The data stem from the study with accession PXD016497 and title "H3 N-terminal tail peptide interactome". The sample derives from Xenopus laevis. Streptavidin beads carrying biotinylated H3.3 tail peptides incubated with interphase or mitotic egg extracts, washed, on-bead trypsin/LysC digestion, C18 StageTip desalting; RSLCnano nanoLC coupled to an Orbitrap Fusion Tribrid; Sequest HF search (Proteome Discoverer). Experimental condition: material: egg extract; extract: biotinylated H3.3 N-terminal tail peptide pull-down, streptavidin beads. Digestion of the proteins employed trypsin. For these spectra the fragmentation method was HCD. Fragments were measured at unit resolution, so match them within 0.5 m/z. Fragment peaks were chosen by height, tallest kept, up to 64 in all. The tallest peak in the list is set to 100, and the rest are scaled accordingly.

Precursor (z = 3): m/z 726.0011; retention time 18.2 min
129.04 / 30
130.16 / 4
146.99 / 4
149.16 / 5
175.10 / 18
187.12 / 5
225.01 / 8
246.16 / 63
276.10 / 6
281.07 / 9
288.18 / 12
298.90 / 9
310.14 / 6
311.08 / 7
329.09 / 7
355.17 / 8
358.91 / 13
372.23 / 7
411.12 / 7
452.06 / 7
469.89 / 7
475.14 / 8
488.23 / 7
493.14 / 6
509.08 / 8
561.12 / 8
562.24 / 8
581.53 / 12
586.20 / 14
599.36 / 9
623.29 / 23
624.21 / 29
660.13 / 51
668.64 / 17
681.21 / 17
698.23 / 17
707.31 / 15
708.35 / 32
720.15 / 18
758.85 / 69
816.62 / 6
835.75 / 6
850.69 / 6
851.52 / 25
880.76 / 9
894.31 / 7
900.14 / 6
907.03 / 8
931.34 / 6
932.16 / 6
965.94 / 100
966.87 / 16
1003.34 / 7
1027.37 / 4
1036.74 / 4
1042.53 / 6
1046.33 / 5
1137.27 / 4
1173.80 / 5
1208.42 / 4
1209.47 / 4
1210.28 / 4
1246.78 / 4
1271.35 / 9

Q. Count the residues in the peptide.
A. The peptide has 19 residues.

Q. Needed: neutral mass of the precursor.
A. First m/z − 1.00728, then × 3: 2174.981 Da.

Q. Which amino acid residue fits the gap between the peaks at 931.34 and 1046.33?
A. The spacing of 114.99 matches aspartate (D), whose residue mass is 115.03.

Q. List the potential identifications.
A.
- GDRSEDTRVNDEIVDNDAR 99%

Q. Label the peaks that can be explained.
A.
  175.10 y1
  246.16 y2
  475.14 y4
  931.34 y8
  1046.33 y9
  708.35 y12++
  758.85 y13++
  816.62 y14++
  880.76 y15++
  707.31 y18+++
  329.09 b3
  660.13 b6
  509.08 b9++
  623.29 b11++
  851.52 b15++
  965.94 b17++
  311.08 b3-H2O
  720.15 parent-H2O+++

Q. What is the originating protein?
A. Annexin (XELAEV_18010117mg, A0A974DTL0), residues 178 to 196 (not unique: other genes encoding it, 2).